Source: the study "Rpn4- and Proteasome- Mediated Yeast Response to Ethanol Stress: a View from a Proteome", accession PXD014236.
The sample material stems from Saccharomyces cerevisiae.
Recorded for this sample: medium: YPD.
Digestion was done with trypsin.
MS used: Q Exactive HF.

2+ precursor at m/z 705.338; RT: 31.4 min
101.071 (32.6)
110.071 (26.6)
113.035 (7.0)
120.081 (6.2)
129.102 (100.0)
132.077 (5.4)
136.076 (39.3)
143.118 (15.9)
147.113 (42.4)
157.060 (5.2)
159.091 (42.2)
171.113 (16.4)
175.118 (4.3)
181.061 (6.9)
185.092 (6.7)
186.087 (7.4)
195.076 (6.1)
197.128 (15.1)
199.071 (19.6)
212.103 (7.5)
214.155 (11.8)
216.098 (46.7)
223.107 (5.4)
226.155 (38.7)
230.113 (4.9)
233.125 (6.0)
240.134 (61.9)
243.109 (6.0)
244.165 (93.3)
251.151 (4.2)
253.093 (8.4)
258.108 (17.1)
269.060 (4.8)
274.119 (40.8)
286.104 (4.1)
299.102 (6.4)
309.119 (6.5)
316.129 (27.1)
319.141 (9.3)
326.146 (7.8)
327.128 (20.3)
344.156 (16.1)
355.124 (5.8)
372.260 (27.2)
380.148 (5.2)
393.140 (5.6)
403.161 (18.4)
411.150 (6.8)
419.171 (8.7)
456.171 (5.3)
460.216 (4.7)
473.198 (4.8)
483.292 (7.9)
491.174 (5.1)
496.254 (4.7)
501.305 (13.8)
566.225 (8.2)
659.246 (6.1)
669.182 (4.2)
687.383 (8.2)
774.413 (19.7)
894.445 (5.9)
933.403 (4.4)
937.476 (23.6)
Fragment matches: y1 at 147.113; y2 at 244.165; y3 at 372.260; y4 at 501.305; y5 at 687.383; y6 at 774.413; y7 at 937.476; b2 at 216.098; b3 at 344.156; b4 at 473.198; y1-H2O at 129.102; y2-H2O at 226.155; y4-H2O at 483.292; b2-NH3 at 199.071; b3-H2O at 326.146; b3-NH3 at 327.128; b4-NH3 at 456.171; internal-QE-CO at 230.113; internal-NQ at 243.109; internal-QE at 258.108; internal-SW at 274.119; internal-WE at 316.129; internal-EYS at 380.148; internal-SWE at 403.161; internal-EYSW at 566.225; Q immonium at 101.071; Y immonium at 136.076; W immonium at 159.091
Candidate: TNQEYSWEKPK, firm
Elemental formula: C63H92N16O21; Theoretical neutral mass: 1408.6623 Da; Explained intensity: 69%; Bonds covered: 9 of 10; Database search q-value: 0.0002; From protein: S-adenosylmethionine synthase 2 (SAM2, P19358); Residues: 370-380; Organism: Saccharomyces cerevisiae; Precursor neutral mass: 1408.661 Da; Order not fixed by the main ion series: T1-N2